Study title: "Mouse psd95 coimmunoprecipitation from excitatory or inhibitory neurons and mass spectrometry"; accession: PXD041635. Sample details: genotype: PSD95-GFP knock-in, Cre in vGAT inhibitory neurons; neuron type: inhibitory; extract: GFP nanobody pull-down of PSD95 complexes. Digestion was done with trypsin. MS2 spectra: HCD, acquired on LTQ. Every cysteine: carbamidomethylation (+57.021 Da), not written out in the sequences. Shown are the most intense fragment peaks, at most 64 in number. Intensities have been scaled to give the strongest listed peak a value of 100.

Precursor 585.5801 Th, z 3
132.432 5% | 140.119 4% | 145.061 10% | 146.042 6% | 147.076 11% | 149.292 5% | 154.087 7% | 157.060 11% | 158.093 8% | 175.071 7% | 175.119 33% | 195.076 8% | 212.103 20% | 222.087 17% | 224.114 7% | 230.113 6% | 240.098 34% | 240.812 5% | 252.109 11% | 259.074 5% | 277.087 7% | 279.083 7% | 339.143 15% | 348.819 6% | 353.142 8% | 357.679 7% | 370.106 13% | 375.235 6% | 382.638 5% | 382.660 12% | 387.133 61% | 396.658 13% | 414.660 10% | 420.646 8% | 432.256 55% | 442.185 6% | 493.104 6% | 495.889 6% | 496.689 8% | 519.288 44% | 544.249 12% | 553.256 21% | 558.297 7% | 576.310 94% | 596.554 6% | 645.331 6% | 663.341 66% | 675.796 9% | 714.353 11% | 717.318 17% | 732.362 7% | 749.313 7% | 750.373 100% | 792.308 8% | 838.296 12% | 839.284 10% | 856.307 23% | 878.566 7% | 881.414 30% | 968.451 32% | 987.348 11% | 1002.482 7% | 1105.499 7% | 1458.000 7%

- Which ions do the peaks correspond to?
  int(SG)	145.061
int(SS-CO)	147.076
int(SS-H2O)	157.060
y(1)-NH3	158.093
int(SS)	175.071
y(1)	175.119
int(NH-CO)	224.114
a(2)	230.113
b(2)-H2O	240.098
int(NH)	252.109
int(M(ox)M)	279.083
int(NHS)	339.143
y(3)	375.235
b(3)-H2O	387.133
y(4)	432.256
y(5)	519.288
y(11)-H2O++	544.249
y(11)++	553.256
y(6)-H2O	558.297
y(6)	576.310
y(7)-H2O	645.331
y(7)	663.341
y(13)++	675.796
y(14)-CH4SO++	717.318
y(8)-H2O	732.362
y(14)++	749.313
y(8)	750.373
b(7)-H2O	856.307
y(9)	881.414
y(10)	968.451
b(8)-H2O	987.348
y(11)	1105.499

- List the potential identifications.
  EQM(ox)MNHSMSSGSGSLR
Confidence: 99%

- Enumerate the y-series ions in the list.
  y1, y3, y4, y5, y6, y7, y8, y9, y10, y11, y13 and y14.

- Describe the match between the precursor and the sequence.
  Referenced to the computed m/z of 585.5800, the error is +0.2 ppm.

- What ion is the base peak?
  The peak at m/z 750.373 is assigned to y(8), which represents the last 8 residues (SSGSGSLR), charge 1+.